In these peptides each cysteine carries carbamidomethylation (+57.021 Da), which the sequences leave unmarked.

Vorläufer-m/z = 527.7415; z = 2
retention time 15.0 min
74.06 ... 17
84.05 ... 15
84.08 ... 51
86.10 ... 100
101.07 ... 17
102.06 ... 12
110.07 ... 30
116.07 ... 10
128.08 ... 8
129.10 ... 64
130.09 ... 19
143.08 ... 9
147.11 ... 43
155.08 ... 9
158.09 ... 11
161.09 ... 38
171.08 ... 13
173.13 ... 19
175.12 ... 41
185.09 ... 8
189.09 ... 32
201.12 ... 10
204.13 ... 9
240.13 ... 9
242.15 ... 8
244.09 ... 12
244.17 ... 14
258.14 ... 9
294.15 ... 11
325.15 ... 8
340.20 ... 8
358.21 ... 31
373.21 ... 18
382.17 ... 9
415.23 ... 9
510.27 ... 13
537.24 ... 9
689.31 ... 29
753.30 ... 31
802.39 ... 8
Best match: TSISEDQM[Oxidation]K
P(correct): 99%
Close rivals: none
Modifications: oxidation on M8
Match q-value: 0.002
Taxon: Caenorhabditis elegans
Stretches of unproven order: T1-S2, S4-E5, D6-Q7
Peak identities:
74.06 ... 17 (a1)
84.05 ... 15 (E-H2O immonium)
84.08 ... 51 (K-NH3 immonium)
86.10 ... 100 (L/I immonium)
101.07 ... 17 (Q immonium)
102.06 ... 12 (E immonium)
110.07 ... 30 (?)
116.07 ... 10 (?)
128.08 ... 8 (?)
129.10 ... 64 (y1-H2O)
130.09 ... 19 (y1-NH3)
143.08 ... 9 (?)
147.11 ... 43 (y1)
155.08 ... 9 (?)
158.09 ... 11 (?)
161.09 ... 38 (a2)
171.08 ... 13 (b2-H2O)
173.13 ... 19 (?)
175.12 ... 41 (?)
185.09 ... 8 (?)
189.09 ... 32 (b2)
201.12 ... 10 (?)
204.13 ... 9 (?)
240.13 ... 9 (?)
242.15 ... 8 (?)
244.09 ... 12 (?)
244.17 ... 14 (?)
258.14 ... 9 (?)
294.15 ... 11 (y2)
325.15 ... 8 (?)
340.20 ... 8 (?)
358.21 ... 31 (y3-CH4SO)
373.21 ... 18 (?)
382.17 ... 9 (?)
415.23 ... 9 (?)
510.27 ... 13 (?)
537.24 ... 9 (y4)
689.31 ... 29 (y6-CH4SO)
753.30 ... 31 (y6)
802.39 ... 8 (y7-CH4SO)

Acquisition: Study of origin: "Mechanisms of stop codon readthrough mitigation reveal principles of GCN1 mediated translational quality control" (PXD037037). Species listed for the study: Caenorhabditis elegans and Homo sapiens. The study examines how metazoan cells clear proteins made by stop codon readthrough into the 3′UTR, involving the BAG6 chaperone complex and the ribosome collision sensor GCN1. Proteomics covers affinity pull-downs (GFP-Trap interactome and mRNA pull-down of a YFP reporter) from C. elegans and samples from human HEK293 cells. Proteins were subjected to digestion with trypsin. Instrument: Q Exactive HF (fragmentation by HCD).